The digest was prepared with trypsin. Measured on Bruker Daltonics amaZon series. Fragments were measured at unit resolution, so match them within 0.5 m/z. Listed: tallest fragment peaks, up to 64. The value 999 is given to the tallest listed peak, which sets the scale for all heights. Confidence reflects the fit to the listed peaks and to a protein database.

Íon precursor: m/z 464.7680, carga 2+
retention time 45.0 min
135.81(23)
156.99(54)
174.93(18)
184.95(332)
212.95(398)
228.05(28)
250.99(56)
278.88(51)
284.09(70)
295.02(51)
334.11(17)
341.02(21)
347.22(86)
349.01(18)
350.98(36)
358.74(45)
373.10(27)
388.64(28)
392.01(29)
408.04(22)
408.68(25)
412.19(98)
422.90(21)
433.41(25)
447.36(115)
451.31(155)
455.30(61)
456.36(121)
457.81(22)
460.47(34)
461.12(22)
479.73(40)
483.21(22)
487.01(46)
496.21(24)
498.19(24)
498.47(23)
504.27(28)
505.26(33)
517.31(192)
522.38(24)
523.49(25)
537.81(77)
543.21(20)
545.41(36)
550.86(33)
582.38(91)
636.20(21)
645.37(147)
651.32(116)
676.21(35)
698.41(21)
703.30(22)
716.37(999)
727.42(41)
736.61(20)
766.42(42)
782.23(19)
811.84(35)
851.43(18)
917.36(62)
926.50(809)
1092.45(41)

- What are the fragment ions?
  b3 at 284.09, y3 at 347.22, y7(2+) at 358.74, b4 at 412.19, b5-H2O at 451.31, y5 at 517.31, b6 at 582.38, y6 at 645.37, y7-H2O at 698.41, y7 at 716.37

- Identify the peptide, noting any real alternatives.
  LVAQGLAEK [near certain, 99%]